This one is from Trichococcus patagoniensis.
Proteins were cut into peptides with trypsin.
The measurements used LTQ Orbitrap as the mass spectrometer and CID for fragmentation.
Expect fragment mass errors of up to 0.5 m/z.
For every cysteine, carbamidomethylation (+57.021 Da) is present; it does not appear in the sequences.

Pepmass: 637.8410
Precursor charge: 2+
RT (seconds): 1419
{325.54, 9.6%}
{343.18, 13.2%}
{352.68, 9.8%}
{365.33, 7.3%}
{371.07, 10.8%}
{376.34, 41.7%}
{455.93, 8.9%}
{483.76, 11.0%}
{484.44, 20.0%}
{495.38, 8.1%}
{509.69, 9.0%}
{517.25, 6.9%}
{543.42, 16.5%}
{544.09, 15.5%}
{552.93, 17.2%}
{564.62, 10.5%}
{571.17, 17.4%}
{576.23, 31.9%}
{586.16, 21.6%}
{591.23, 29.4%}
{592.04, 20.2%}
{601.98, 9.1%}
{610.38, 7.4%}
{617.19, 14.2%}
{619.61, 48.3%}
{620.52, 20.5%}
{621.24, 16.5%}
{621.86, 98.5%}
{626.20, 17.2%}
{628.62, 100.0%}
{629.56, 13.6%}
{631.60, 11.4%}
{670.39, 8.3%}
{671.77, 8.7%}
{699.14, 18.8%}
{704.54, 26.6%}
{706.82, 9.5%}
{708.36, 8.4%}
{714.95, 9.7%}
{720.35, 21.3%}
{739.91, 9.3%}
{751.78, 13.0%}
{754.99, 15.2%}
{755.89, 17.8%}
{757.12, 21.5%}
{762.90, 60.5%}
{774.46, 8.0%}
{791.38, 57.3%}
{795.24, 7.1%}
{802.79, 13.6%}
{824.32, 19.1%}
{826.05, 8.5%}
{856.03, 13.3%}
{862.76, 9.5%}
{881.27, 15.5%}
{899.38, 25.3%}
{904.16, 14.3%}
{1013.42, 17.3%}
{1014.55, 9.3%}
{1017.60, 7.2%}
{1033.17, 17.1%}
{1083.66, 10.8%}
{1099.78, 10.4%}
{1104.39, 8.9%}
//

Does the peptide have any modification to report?
No, none.

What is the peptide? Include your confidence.
GLAEISQTVNSR (confidence 99%)

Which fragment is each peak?
precursor-H2O++ = 628.62, y7 = 791.38, y3 = 376.34, y5 = 576.23, b9 = 899.38, b7 = 699.14, b6 = 571.17, b10 = 1013.42, y10++ = 552.93, a4 = 343.18, b4 = 371.07, y6++ = 352.68, b10 13C = 1014.55, y10 = 1104.39, y7-NH3 = 774.46, y9++ = 517.25

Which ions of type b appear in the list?
b4, b6, b7, b9 and b10.

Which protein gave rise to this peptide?
Chaperonin GroEL (groEL, A0A2T5I8C0), residues 129 to 140.

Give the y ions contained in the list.
y3, y5, y6, y7, y9 and y10.

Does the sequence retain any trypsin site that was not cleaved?
Missed sites: 0.